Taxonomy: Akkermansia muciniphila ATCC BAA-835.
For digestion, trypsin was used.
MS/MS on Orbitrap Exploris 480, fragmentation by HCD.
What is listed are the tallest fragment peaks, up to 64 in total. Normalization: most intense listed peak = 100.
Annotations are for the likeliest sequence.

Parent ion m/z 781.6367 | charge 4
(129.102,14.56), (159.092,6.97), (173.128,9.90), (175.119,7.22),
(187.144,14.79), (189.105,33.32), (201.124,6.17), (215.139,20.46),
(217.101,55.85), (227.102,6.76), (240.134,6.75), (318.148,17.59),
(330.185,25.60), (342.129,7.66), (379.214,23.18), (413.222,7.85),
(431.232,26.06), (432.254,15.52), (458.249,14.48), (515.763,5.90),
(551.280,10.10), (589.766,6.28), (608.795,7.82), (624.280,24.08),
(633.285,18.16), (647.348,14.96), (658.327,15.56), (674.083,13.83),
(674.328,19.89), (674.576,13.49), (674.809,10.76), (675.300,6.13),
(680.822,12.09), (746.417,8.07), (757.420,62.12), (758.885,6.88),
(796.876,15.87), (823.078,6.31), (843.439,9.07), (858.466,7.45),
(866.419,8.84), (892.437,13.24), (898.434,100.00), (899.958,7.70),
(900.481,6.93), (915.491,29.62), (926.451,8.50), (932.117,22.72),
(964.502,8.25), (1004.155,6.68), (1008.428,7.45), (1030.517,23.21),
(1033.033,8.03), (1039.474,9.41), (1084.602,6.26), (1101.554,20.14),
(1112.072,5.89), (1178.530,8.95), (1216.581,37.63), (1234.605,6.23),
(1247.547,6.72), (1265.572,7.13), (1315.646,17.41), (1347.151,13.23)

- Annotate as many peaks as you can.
  173.128	internal-LS-CO
175.119	y(1)
187.144	internal-LT-CO
189.105	a(2)
201.124	internal-LS
215.139	internal-LT
217.101	b(2)
227.102	internal-PE
318.148	internal-CLT
330.185	b(3)
342.129	internal-PED
379.214	y(6)(2+)
413.222	b(4)-H2O
431.232	b(4)
432.254	y(3)
458.249	y(8)(2+)
515.763	y(9)(2+)
551.280	y(10)(2+)
589.766	b(11)-H2O(2+)
608.795	y(11)(2+)
658.327	y(12)(2+)
757.420	y(6)
823.078	y(23)(3+)
843.439	y(16)(2+)
858.466	y(7)
898.434	y(25)(3+)
915.491	y(8)
932.117	y(26)(3+)
964.502	y(18)(2+)
1004.155	y(28)(3+)
1030.517	y(9)
1033.033	y(19)(2+)
1101.554	y(10)
1112.072	y(21)(2+)
1216.581	y(11)
1315.646	y(12)
1347.151	y(25)(2+)

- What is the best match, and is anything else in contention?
  ICLTPEDEGTHELGLSIVDADGTPLDKER (confident)

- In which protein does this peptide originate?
  Uncharacterized protein (Amuc_0362, B2UMZ5), residues 46 to 74.